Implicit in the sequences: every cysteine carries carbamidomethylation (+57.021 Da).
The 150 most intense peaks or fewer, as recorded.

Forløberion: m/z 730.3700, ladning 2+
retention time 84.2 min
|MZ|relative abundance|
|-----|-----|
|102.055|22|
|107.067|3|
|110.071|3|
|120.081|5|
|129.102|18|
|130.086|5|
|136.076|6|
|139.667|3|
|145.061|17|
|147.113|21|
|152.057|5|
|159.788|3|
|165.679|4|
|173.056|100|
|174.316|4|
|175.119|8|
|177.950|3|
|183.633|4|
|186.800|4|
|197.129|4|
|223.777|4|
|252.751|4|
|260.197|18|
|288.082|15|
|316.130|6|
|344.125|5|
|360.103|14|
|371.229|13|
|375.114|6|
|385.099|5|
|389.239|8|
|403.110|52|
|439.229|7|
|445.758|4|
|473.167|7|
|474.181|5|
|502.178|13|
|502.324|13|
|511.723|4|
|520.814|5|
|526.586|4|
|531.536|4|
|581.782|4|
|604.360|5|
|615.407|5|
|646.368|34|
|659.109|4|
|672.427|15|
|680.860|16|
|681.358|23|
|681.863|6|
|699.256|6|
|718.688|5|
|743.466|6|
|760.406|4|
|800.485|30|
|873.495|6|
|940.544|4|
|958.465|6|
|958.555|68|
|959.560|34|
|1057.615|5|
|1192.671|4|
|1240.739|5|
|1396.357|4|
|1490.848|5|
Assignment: [Carbamyl]-EDDVGTGAGLLEIK 99%
Bond coverage: 12 of 13 | Taxon: Homo sapiens | Observed mass: 1458.725 Da | Stretches of unproven order: G5-T6
Annotation: b1 at 173.056, y10 at 958.555, b3 at 403.110, y10 iso1 at 959.560, y8 at 800.485, Imm-E at 102.055, y1 at 147.113, y1-H2O at 129.102, y2 at 260.197, a1 at 145.061, b2 at 288.082, y6 at 672.427, b4 at 502.178, y4 at 502.324, y3-H2O at 371.229, y3 at 389.239, y7 at 743.466, a3 at 375.114, b7-H2O at 699.256, a4 at 474.181, y5 at 615.407, y1-NH3 at 130.086, b3-H2O at 385.099, y10-H2O at 940.544

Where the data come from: Taxon: Homo sapiens. Experimental condition: method: Q Exactive. Proteins were digested with trypsin. The fragments were produced by HCD.